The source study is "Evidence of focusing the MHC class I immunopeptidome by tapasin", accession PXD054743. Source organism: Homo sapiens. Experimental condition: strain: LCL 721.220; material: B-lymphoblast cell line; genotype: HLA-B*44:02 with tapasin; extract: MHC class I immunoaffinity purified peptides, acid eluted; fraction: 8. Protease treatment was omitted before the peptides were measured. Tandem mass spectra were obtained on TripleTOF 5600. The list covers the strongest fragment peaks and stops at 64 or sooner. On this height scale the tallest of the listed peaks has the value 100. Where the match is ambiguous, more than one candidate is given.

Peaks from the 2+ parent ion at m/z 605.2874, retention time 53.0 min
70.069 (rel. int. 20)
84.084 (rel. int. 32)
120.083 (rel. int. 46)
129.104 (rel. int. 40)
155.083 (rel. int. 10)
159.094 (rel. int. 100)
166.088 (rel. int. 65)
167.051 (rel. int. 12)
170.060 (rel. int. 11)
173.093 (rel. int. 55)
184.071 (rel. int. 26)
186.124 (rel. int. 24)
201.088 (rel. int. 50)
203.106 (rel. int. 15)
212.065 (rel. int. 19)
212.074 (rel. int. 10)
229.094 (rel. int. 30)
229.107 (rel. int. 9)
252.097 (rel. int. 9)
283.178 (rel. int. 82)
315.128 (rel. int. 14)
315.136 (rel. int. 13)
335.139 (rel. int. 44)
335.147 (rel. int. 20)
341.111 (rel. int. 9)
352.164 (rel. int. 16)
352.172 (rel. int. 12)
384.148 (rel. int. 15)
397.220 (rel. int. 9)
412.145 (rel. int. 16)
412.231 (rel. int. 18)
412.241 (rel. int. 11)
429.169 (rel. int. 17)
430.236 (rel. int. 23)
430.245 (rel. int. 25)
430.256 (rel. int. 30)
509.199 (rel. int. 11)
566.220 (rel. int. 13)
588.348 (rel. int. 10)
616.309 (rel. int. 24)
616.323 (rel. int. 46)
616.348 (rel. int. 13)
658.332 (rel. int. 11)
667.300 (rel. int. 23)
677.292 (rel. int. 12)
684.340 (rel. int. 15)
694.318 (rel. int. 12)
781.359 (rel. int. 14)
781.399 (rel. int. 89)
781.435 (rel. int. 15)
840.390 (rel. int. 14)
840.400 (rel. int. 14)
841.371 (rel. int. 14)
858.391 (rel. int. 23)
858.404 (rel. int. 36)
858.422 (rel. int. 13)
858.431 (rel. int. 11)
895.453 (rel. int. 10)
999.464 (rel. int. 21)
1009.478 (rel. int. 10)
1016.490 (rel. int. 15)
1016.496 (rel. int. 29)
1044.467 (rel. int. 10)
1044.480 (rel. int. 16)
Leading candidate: AENNPGKFWF
Certainty: 0.99
Chemical formula: C58H76N14O15; Cleavages seen: 6 of 9; Taxon: Homo sapiens; Stretches of unproven order: A1-E2, G6-F8
Fragment annotation:
mz,ion
120.083,imm(F)
159.094,imm(W)
166.088,y1
173.093,a2
186.124,int GK
201.088,b2
229.094,int NN
315.128,b3
352.164,y2
397.220,int NPGK
412.145,b4-NH3
429.169,b4
430.245,int PGKF
509.199,b5-NH3
566.220,b6-NH3
616.323,int PGKFW
684.340,y5
694.318,b7-NH3
781.399,y6
840.400,b8-H2O
841.371,b8-NH3
858.404,b8
895.453,y7
1009.478,y8
1016.490,a9
1044.480,b9